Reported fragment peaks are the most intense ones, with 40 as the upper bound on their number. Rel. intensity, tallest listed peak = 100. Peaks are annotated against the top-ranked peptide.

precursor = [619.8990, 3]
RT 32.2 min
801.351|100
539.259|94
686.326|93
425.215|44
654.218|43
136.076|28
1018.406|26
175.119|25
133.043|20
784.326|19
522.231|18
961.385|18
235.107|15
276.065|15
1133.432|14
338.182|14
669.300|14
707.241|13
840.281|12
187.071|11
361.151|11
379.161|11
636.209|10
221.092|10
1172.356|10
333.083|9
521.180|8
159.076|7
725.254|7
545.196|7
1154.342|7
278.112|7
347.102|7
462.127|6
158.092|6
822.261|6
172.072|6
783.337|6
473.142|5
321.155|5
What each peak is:
| m/z | ion |
|---|---|
| 175.119 | y1 +R |
| 338.182 | y2 +Y |
| 425.215 | y3 +S |
| 539.259 | y4 +N |
| 686.326 | y5 +F |
| 801.351 | y6 +D |
| 961.385 | y7 +C[+57.0215] |
| 1018.406 | y8 +G |
| 1133.432 | y9 +D |
| 221.092 | b2 +YG |
| 278.112 | b3 +G |
| 379.161 | b4 +T |
| 654.218 | b6 +C[+57.0215]D |
| 725.254 | b7 +A |
| 840.281 | b8 +D |
| 1172.356 | b11 +GC[+57.0215]D |
| 158.092 | y1-NH3 |
| 321.155 | y2-NH3 |
| 522.231 | y4-NH3 |
| 669.300 | y5-NH3 |
| 783.337 | y6-H2O |
| 784.326 | y6-NH3 |
| 361.151 | b4-H2O |
| 521.180 | b5-H2O |
| 636.209 | b6-H2O |
| 707.241 | b7-H2O |
| 1154.342 | b11-H2O |
| 159.076 | GT internal |
| 187.071 | DA internal |
| 276.065 | C[+57.0215]D internal |
| 347.102 | C[+57.0215]DA internal |
| 462.127 | C[+57.0215]DAD internal |
| 133.043 | immonium C(cam) |
| 136.076 | immonium Y |
Possible sequences:
#1 YGGTC[+57.0215]DADGC[+57.0215]DFNSYR, 0.99
PTMs: carbamidomethylation on C5 and carbamidomethylation on C10 | Theoretical neutral mass: 1856.6730 Da | Share of listed intensity explained: 94% | Cleavages seen: 13 of 15 | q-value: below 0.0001 | Protein's organism: Sordaria macrospora | Residues the ladder does not order: Y1-G2, C5-D6

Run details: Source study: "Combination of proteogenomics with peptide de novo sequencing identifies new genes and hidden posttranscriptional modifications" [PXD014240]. Species of origin: Sordaria macrospora. Protease: trypsin.